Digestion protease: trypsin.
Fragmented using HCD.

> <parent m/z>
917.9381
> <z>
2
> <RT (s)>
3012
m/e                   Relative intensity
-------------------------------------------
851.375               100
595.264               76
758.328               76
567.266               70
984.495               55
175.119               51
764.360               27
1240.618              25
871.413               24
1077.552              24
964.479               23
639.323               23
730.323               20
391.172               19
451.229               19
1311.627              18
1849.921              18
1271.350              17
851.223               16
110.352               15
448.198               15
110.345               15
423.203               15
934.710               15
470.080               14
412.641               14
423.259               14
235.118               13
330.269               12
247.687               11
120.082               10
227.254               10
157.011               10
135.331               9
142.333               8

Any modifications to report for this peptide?
Yes, it has acetylation on the N-terminus.

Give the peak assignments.
- 175.119: y1+ +R
- 451.229: y3+ +FE
- 764.360: y6+ +PSE
- 851.375: y7+ +S
- 964.479: y8+ +I
- 1077.552: y9+ +L
- 1240.618: y10+ +Y
- 758.328: b6+
- 871.413: b7+ +L
- 984.495: b8+ +I
- 730.323: a6+
- 120.082: immonium F

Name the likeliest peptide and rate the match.
1) [Acetyl]-YGQGFYLISPSEFER [very strong]

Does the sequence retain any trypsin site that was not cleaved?
No, none.

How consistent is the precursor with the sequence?
Calculation gives m/z 917.9360, hence an error of +2.3 ppm.

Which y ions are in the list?
y1, y3, y6, y7, y8, y9 and y10.

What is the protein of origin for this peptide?
LLGL scribble cell polarity complex component 2 (LLGL2, Q6P1M3), residues 906 to 920.